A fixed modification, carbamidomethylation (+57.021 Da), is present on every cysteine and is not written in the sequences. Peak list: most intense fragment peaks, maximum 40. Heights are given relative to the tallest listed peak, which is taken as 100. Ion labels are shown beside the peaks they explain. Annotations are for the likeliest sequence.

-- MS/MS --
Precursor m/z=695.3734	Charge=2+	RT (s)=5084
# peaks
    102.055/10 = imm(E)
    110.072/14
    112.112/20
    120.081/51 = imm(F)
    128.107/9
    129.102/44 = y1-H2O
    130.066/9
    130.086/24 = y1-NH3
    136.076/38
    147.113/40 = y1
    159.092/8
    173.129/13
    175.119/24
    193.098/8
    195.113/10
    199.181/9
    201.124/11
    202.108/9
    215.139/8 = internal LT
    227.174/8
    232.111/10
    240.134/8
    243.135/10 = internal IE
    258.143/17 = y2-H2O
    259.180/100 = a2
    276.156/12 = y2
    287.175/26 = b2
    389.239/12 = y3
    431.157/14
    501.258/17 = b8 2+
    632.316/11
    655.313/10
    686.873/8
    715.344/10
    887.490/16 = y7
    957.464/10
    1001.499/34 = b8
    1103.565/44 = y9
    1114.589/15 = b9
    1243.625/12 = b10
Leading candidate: [Delta:H(2)C(2)]-FLTDLRNDIEK
Reliability: 0.70
Other contenders: none

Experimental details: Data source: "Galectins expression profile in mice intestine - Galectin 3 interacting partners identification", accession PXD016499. The sample was taken from Mus musculus. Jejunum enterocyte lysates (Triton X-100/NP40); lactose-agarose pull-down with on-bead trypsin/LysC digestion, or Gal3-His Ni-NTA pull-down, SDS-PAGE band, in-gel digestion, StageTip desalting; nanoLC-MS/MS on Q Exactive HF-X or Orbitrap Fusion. Sample conditions: strain: C57BL/6; material: jejunum enterocytes. The digesting enzyme was trypsin. Acquired with HCD fragmentation.